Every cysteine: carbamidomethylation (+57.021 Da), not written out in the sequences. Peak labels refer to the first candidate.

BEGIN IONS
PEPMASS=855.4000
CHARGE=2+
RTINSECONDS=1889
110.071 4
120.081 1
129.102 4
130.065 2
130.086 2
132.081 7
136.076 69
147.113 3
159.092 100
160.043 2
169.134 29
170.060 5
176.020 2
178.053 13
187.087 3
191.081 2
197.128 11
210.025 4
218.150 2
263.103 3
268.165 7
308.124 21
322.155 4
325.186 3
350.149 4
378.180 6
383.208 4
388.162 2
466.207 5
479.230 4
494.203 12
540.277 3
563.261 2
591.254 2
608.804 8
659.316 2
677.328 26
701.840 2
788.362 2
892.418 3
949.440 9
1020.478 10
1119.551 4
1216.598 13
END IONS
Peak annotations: 147.113 (y1+), 218.150 (y2+), 378.180 (y3+), 479.230 (y4+), 677.328 (y6+), 892.418 (y8+), 949.440 (y9+), 1020.478 (y10+), 1119.551 (y11+), 1216.598 (y12+), 608.804 (y12++), 701.840 (y13++), 308.124 (b3+), 494.203 (b4+), 591.254 (b5+), 129.102 (y1-H2O+), 130.086 (y1-NH3+), 659.316 (y6-H2O+), 788.362 (y7-NH3+), 466.207 (a4+), 563.261 (a5+), 169.134 (PV-CO internal), 197.128 (PV internal), 268.165 (PVA internal), 322.155 (YW-CO internal), 325.186 (PVAG internal), 350.149 (YW internal), 383.208 (WPV internal), 540.277 (PVAGSQ internal), 136.076 (imm(Y)), 159.092 (imm(W))
Best match: SGYWPVAGSQPTTCAK
Est. probability: 99%
Monoisotopic mass: 1708.7879 Da
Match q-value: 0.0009

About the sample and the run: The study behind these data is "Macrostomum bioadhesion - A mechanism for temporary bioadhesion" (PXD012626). This one is from Macrostomum lignano. Sample details: strain: DV1; material: adhesive footprints. Proteins were cut into peptides with trypsin. The peptide ions were fragmented by HCD; the mass spectrometer was Q Exactive.